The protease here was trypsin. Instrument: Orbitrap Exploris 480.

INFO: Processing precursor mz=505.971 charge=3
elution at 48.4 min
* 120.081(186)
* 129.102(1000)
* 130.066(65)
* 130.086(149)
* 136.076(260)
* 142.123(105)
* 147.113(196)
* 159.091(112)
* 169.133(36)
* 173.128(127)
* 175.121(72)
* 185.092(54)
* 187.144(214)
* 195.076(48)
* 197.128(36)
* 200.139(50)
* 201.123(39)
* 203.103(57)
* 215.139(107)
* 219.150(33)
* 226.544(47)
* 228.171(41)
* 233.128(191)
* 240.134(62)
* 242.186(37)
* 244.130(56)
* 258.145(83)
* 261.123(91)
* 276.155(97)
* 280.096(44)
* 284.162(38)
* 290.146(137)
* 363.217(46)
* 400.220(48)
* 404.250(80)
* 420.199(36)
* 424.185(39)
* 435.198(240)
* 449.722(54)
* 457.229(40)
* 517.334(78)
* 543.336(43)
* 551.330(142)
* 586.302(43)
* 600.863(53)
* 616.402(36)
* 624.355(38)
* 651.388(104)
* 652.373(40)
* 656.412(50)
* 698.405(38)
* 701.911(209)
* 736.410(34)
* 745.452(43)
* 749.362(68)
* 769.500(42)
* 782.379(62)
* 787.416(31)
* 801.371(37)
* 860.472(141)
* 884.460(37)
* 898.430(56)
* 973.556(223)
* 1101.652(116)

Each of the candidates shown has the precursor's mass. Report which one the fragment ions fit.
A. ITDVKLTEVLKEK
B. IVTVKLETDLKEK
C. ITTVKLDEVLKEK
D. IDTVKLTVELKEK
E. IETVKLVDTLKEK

Best fit: C
How many b and y ions does each candidate match? 9 for A, 6 for B, 14 for C, 6 for D and 5 for E.

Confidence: 99%
Fragment ions: 147.113 is y1 | 276.155 is y2 | 404.250 is y3 | 517.334 is y4 | 616.402 is y5 | 745.452 is y6 | 860.472 is y7 | 973.556 is y8 | 1101.652 is y9 | 551.330 is y9²⁺ | 600.863 is y10²⁺ | 651.388 is y11²⁺ | 701.911 is y12²⁺ | 215.139 is b2 | 129.102 is y1-H2O | 130.086 is y1-NH3 | 258.145 is y2-H2O | 130.066 is y2-NH3²⁺ | 197.128 is b2-H2O | 187.144 is a2 | 457.229 is internal-LDEV